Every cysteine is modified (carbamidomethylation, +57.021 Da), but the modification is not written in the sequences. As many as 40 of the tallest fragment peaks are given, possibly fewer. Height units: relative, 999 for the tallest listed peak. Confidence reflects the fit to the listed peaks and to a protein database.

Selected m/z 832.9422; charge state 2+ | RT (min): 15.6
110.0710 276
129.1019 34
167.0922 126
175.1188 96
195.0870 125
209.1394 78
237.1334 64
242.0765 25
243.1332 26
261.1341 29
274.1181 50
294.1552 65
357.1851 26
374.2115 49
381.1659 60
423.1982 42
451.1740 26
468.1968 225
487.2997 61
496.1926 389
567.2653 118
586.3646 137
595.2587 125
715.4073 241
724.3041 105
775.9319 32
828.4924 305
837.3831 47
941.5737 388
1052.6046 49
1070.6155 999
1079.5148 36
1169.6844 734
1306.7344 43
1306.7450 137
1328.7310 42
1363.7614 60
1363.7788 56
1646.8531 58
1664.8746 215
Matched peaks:
m/z 110.0710: immonium H
m/z 167.0922: internal-GH-CO
m/z 175.1188: y1
m/z 195.0870: internal-GH
m/z 209.1394: internal-HV-CO
m/z 237.1334: internal-HV
m/z 243.1332: internal-EL
m/z 274.1181: a2
m/z 294.1552: internal-GHV
m/z 357.1851: y3-NH3
m/z 374.2115: y3
m/z 381.1659: internal-WGH
m/z 423.1982: internal-GHVE
m/z 468.1968: a4
m/z 487.2997: y4
m/z 496.1926: b4
m/z 567.2653: a5
m/z 586.3646: y5
m/z 595.2587: b5
m/z 715.4073: y6
m/z 724.3041: b6
m/z 828.4924: y7
m/z 837.3831: b7
m/z 941.5737: y8
m/z 1052.6046: y9-H2O
m/z 1070.6155: y9
m/z 1079.5148: b9
m/z 1169.6844: y10
m/z 1306.7450: y11
m/z 1363.7614: y12
m/z 1664.8746: precursor
Potential peptides:
#1 DWGHVELLEVLQAR, probability 99%
Modified residues: none
Error: +1.0 ppm
Intensity explained: 94%
Bond coverage: 11 of 13
Measured neutral mass: 1663.870 Da

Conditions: Enzyme used for proteolysis: trypsin. The spectra were recorded on Orbitrap Fusion Lumos.